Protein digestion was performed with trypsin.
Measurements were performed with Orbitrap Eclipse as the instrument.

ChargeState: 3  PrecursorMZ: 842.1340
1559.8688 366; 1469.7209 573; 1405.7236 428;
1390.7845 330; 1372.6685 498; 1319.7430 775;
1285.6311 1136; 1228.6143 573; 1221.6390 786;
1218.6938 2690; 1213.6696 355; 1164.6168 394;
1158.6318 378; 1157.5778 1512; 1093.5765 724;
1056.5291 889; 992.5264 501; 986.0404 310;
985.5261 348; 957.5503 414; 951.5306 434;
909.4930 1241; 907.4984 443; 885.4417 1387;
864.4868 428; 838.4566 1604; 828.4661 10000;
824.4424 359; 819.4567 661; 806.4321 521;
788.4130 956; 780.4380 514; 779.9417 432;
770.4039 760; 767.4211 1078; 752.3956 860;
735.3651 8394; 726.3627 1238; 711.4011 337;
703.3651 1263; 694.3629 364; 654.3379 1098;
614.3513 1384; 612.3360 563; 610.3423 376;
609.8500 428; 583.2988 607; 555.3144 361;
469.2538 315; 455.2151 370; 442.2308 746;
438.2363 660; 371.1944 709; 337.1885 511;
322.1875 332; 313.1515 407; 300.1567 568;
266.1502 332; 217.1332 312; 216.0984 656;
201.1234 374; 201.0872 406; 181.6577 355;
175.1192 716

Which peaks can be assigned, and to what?
y1 175.12 | b2 201.09 | int. APP 266.15 | b3 300.16 | int. APPA 337.19 | b4 371.19 | int. PPAAT 438.24 | b5 442.23 | b6 555.31 | y11++ 609.85 | y5 610.34 | b7 612.34 | b8 711.40 | y15++ 779.94 | b9-H2O 780.44 | y16-H2O++ 819.46 | y16++ 828.47 | y7 838.46 | y18++ 907.50 | y8 951.53 | y11 1218.69 | y12 1319.74 | y13 1390.78

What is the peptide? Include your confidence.
AEVAALGVSAPPAATPGLLEVVQHAR (0.99)
Probably co-isolated: TNPSGATM[Oxidation]AALANFFR (2+), giving b2 216.10 | b3 313.15 | y2 322.19 | y3 469.25 | y4 583.30 | y5 654.34 | y6 767.42 | y8 909.49 | y9 1056.53 | y10 1157.58 | y11 1228.61 | y12 1285.63 | y13 1372.67 | y14 1469.72